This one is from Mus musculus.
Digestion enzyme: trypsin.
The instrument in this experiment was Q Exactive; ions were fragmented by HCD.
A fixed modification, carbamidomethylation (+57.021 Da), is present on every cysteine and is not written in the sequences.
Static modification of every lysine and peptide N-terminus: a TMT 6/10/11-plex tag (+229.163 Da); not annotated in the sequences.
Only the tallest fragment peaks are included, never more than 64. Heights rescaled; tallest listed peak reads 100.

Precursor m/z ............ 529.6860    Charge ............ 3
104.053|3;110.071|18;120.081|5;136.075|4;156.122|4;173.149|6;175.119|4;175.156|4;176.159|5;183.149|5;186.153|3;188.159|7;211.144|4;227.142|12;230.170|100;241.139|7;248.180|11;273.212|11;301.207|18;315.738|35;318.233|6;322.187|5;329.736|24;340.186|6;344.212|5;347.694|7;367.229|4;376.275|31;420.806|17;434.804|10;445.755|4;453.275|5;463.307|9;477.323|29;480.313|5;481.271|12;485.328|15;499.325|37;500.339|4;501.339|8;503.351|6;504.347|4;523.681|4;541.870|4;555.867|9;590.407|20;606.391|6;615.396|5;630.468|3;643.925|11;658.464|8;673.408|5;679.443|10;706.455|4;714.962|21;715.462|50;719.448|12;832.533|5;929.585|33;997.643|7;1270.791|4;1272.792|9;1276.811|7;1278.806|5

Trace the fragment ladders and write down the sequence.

Precursor (3+) at m/z 529.6860: neutral mass 1586.036 Da.

y ions in order from the C-terminus, measured from water plus a proton (19.018):
y1 376.275: +357.257 = K(+229.16)
y2 477.323: +101.048 = T
y3 590.407: +113.084 = L/I
y4 719.448: +129.041 = E
y5 832.533: +113.085 = L/I
y6 929.585: +97.052 = P
The last y ion falls 657.46 short of MH+, which corresponds to a gap that could be A + K(+229.16), after taking off the terminal +229.16

b series, N-terminal end first, starting from the mass of a proton (1.007):
b1 301.207: +300.200 = A with the terminal +229.16
b2 658.464: +357.257 = K(+229.16)
b 997.643: +339.179 = an unresolved gap
Beyond the last b ion, up to the whole peptide (MH+, less water): 571.39 = an unresolved gap

It matches AKPLEITK, which is 1586.038 Da by calculation. Telling L from I takes more than these masses.

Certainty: 99%
Explained peaks: 230.170 -> cleaved tag, 273.212 -> a1, 301.207 -> b1, 329.736 -> b2²⁺, 340.186 -> int PLE, 376.275 -> y1, 434.804 -> b4²⁺, 477.323 -> y2, 499.325 -> b5²⁺, 523.681 -> precursor-H2O³⁺, 555.867 -> b6²⁺, 590.407 -> y3, 606.391 -> b7²⁺, 630.468 -> a2, 643.925 -> y7²⁺, 658.464 -> b2, 719.448 -> y4, 832.533 -> y5, 929.585 -> y6, 997.643 -> b5